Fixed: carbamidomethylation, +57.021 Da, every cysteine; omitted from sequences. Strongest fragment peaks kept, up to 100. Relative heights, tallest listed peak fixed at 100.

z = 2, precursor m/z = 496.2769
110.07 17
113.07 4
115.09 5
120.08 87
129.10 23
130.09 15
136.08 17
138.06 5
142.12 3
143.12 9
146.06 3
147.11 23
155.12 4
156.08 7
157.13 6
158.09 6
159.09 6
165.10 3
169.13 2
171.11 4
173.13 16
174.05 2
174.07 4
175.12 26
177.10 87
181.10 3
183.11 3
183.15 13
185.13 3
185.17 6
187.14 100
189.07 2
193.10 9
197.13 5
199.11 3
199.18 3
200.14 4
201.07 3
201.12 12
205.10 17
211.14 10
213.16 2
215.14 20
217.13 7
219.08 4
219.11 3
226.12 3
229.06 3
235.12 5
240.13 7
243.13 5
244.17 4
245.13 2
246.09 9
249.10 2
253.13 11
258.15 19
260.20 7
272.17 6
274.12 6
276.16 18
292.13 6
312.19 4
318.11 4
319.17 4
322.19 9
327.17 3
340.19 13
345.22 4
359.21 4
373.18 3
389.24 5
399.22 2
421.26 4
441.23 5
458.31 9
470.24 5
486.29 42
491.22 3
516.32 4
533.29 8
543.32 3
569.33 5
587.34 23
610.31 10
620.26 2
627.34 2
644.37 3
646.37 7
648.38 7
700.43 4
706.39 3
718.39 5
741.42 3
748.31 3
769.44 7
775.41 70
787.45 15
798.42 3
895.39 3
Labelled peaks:
120.08 → imm(F)
129.10 → y1-H2O
130.09 → y1-NH3
147.11 → y1
177.10 → a2
205.10 → b2
258.15 → y2-H2O
274.12 → b3-H2O
276.16 → y2
292.13 → b3
312.19 → int(LTP)
340.19 → int(PIE)
389.24 → y3
399.22 → int(SLTP)
441.23 → int(TPIE)
486.29 → y4
569.33 → y5-H2O
587.34 → y5
700.43 → y6
769.44 → y7-H2O
787.45 → y7
Likeliest peptide: GFSLTPIEK
Confidence: 0.99
Other candidates: n/a
PTMs: none; Chemical formula: C46H74N10O14; Error: +0.7 ppm; Matched intensity: 41%; Cleavages seen: 7 of 8; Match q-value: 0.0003; Protein: Disintegrin and metalloproteinase domain-containing protein 12 isoform X1 (LOC118270259, A0A9R0EXR1)

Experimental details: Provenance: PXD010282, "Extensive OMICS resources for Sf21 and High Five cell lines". Organisms in this study: Spodoptera frugiperda and Trichoplusia ni. The sample: strain: Sf21; material: cells; extract: tryptic peptides, high pH reversed-phase prefractionated; method: MaxQuant Andromeda peak list, HCD FTMS. Proteolysis was carried out with trypsin. Fragments with a clear isotope pattern were recalculated as singly charged ions.